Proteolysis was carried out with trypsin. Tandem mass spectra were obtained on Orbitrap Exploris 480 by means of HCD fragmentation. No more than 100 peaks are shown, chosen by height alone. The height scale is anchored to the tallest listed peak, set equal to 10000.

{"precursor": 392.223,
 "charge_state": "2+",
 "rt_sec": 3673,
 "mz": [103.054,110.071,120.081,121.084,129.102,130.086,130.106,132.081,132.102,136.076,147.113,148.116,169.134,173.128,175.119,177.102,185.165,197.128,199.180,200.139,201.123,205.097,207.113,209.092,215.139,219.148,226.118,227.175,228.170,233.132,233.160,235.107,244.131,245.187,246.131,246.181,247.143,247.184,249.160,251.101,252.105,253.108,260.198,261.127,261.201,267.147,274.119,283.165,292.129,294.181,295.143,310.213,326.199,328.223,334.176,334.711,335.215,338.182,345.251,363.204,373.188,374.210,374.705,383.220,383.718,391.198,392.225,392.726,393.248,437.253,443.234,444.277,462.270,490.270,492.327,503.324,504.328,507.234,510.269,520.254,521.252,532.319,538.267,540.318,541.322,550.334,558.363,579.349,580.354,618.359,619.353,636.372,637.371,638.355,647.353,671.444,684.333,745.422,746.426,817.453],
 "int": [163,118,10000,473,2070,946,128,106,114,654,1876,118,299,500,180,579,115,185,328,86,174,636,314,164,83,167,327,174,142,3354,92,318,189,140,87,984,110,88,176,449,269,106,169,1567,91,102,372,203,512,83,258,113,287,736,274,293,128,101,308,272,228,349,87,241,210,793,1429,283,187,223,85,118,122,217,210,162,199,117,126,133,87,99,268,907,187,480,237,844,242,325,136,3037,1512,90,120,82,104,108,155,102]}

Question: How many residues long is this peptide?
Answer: 7 residues long.

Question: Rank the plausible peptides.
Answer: FGSFVVK - secure

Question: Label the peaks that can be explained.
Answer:
imm F	120.081
y6	636.372
y1-H2O	129.102
y1	147.113
y6 isotope	637.371
p++	392.225
y2	246.181
y1-NH3	130.086
y5	579.349
int. GSFV	391.198
y3-NH3	328.223
b2	205.097
a2	177.102
b3	292.129
imm F isotope	121.084
b3-H2O	274.119
y6-H2O	618.359
int. SF	235.107
int. SF-CO	207.113
y3	345.251
p++ isotope	392.726
int. SFV	334.176
b5	538.267
y5 isotope	580.354
p-H2O++	383.220
p-H2O++ isotope	383.718
int. FV-CO	219.148
y2-H2O	228.170
b5-H2O	520.254
y1-H2O isotope	130.106
a5	510.269
y1 isotope	148.116
int. FV	247.143
y2 isotope	247.184
b5-H2O isotope	521.252

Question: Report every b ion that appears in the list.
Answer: b2, b3 and b5.